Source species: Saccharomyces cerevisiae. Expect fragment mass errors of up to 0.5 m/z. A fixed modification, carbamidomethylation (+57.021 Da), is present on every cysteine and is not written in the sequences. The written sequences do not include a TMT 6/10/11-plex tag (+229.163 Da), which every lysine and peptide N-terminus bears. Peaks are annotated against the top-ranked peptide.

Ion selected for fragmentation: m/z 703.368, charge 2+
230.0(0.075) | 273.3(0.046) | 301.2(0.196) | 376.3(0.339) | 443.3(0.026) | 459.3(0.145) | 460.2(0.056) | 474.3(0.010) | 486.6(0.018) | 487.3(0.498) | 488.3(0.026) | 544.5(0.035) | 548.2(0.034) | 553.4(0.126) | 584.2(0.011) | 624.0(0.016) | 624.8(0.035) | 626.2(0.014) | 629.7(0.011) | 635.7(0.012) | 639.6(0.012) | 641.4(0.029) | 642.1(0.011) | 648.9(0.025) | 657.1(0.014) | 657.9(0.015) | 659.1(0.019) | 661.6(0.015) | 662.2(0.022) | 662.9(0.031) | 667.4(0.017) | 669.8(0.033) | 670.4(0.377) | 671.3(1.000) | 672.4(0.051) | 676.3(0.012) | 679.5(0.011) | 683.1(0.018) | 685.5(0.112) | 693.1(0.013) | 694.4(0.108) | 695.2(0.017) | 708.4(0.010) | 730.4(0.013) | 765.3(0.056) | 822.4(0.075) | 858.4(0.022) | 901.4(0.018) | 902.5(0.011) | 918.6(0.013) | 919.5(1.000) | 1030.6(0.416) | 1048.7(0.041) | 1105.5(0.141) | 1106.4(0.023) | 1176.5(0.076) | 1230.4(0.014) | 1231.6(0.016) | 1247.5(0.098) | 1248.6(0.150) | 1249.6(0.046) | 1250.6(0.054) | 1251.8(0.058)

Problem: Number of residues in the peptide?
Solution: Length: 9 residues.

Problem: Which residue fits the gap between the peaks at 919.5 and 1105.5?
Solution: The two peaks differ by 186.0; this matches tryptophan (W), residue mass 186.1.

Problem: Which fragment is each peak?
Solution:
376.3 y1 +K
548.2 y3 +GD
765.3 y5 +GC
822.4 y6 +G
919.5 y7 +P
1105.5 y8 +W
553.4 y8²⁺
301.2 b1 +A
487.3 b2 +W
641.4 b4 +PG
858.4 b6 +GC
1030.6 b8 +GD
273.3 a1
459.3 a2
670.4 a5
694.4 p-H2O²⁺
488.3 b2 13C
1106.4 y8 13C

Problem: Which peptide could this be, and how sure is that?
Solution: AWPGGCGDK, secure, 99%